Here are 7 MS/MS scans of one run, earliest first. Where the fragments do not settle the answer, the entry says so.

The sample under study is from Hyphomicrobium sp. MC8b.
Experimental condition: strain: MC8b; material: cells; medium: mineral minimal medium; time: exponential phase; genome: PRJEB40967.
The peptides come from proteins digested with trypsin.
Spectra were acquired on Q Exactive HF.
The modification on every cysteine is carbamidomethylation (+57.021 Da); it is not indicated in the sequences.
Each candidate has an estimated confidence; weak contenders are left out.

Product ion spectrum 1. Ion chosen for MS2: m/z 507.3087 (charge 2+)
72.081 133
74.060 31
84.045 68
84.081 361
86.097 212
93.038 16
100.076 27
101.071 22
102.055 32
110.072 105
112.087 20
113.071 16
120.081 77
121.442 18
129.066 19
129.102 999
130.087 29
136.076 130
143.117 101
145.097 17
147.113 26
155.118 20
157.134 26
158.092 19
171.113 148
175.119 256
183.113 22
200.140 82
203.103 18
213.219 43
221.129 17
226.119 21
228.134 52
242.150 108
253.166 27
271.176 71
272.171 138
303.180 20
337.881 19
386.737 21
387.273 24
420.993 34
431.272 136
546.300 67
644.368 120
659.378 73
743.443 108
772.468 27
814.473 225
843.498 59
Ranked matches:
1) AKAVGAEVLR (prob. 0.85)
Explained intensity: 41%
Bond coverage: 5 of 9
Peak labels: 175.119 y1, 387.273 y3, 644.368 y6, 743.443 y7, 814.473 y8, 200.140 b2, 271.176 b3, 158.092 y1-NH3, 183.113 b2-NH3, 253.166 b3-H2O, 228.134 int AVG, 72.081 immonium V, 84.045 immonium E-H2O, 84.081 immonium K-NH3, 86.097 immonium L/I, 102.055 immonium E, 112.087 immonium R-NH3

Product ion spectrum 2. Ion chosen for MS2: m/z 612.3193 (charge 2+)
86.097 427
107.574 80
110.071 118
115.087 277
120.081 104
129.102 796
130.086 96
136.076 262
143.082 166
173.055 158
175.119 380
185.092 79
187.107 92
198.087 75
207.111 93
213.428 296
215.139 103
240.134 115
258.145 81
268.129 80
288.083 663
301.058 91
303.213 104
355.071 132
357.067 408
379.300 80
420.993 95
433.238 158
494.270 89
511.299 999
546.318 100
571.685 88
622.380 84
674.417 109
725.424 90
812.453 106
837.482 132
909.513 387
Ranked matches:
1) DGDVYKITGQK (prob. 0.95)
Explained intensity: 38%
Bond coverage: 6 of 10
Peak labels: 433.238 y4, 546.318 y5, 674.417 y6, 837.482 y7, 173.055 b2, 288.083 b3, 129.102 y1-H2O, 130.086 y1-NH3, 258.145 y2-NH3, 86.097 immonium L/I, 136.076 immonium Y

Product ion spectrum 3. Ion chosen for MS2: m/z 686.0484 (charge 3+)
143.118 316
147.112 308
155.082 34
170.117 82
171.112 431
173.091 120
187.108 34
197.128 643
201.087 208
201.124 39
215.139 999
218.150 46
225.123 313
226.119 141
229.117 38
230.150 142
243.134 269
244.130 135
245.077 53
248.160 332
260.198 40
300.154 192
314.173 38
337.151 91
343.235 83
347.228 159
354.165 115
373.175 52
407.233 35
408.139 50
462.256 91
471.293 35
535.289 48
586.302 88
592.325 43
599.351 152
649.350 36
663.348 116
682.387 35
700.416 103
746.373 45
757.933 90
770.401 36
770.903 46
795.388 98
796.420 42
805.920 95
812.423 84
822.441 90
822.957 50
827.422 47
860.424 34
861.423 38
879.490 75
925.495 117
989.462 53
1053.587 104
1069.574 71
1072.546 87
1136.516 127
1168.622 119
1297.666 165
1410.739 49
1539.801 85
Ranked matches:
1) VAEIEDKINRAEVIDITK (prob. 0.90)
Explained intensity: 27%
Bond coverage: 7 of 17
Peak labels: 147.112 y1, 248.160 y2, 700.416 y12^2+, 757.933 y13^2+, 171.112 b2, 300.154 b3, 1168.622 b10, 230.150 y2-H2O, 343.235 y3-H2O, 143.118 a2, 314.173 int AEI

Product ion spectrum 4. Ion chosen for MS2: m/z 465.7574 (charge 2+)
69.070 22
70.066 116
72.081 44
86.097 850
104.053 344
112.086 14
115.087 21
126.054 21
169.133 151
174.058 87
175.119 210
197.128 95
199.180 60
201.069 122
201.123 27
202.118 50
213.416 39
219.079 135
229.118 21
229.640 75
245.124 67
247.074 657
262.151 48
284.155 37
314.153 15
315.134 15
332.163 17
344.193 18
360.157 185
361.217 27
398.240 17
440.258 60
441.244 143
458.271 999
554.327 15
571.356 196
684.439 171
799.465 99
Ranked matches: unassigned

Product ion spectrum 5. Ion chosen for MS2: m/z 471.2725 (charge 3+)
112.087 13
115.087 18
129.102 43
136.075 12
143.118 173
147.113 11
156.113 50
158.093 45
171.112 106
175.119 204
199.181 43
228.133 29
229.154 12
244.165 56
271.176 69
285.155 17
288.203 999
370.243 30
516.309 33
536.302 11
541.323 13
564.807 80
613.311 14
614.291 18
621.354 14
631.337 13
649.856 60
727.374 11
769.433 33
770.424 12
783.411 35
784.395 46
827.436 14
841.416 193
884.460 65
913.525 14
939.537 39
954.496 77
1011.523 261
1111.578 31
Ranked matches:
1) IGLGGLGGRDLDLR (prob. 0.99)
Explained intensity: 67%
Bond coverage: 8 of 13
Peak labels: 175.119 y1, 288.203 y2, 516.309 y4, 631.337 y5, 536.302 y10^2+, 564.807 y11^2+, 621.354 y12^2+, 649.856 y13^2+, 171.112 b2, 158.093 y1-NH3, 271.176 y2-NH3, 769.433 y6-H2O, 770.424 y6-NH3, 827.436 y7-NH3, 884.460 y8-NH3, 1111.578 y11-NH3, 143.118 a2, 228.133 int GLG, 285.155 int GLGG, 112.087 immonium R-NH3

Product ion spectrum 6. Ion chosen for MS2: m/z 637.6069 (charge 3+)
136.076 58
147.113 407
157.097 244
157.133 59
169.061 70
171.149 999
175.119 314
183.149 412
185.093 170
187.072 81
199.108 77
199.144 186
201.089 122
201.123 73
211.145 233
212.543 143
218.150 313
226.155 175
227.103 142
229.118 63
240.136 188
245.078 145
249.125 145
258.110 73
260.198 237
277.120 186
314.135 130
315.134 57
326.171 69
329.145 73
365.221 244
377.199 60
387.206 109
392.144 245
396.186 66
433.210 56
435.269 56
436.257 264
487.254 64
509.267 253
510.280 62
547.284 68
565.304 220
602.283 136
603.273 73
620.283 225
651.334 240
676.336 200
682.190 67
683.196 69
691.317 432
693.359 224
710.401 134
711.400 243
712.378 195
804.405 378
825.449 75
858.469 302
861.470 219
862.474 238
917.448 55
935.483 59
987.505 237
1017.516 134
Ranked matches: no peptide assigned

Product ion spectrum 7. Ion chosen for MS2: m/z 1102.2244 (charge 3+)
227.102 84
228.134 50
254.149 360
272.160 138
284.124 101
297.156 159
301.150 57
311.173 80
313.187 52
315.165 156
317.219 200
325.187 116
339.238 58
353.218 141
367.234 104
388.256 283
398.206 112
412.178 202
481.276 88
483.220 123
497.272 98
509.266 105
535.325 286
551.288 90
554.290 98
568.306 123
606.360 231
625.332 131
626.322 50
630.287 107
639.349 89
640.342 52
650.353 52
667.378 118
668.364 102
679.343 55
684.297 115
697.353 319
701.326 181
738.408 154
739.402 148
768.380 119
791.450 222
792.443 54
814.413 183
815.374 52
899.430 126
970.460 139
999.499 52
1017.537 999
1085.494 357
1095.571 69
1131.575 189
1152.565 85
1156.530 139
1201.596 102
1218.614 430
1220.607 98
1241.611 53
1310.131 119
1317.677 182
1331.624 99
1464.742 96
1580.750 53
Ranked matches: none found